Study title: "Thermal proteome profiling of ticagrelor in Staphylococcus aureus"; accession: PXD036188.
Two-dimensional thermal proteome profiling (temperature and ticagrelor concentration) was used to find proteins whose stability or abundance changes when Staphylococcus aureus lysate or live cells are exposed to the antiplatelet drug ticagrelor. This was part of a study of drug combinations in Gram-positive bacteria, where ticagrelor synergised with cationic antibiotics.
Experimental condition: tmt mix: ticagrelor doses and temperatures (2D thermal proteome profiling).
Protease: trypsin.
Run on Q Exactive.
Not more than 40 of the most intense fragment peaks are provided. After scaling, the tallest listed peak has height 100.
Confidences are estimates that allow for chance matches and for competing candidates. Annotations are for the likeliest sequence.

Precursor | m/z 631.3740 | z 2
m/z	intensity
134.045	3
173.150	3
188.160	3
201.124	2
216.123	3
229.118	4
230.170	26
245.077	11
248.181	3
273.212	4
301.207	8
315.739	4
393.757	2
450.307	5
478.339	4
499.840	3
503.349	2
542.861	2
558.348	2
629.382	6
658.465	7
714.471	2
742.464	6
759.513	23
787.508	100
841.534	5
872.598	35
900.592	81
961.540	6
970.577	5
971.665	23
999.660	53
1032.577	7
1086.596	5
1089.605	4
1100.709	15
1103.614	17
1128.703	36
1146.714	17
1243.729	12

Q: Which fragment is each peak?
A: 134.05 = y(1) +D | 961.54 = y(6) | 301.21 = b(1) +[+229.1629]-A | 658.47 = b(2) +K[+229.1629] | 787.51 = b(3) +E | 900.59 = b(4) +I | 999.66 = b(5) +V | 1128.70 = b(6) +E | 245.08 = y(2)-H2O | 273.21 = a(1) | 759.51 = a(3) | 872.60 = a(4) | 971.67 = a(5) | 1100.71 = a(6) | 201.12 = int VE-CO | 229.12 = int VE | 230.17 = cleaved tag

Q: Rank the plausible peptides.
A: [+229.1629]-AK[+229.1629]EIVED (secure, 99%)

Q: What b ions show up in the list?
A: b1, b2, b3, b4, b5 and b6.

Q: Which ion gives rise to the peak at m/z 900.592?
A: The peak at m/z 900.592 is b(4): the first 4 residues (AKEI), charge 1+.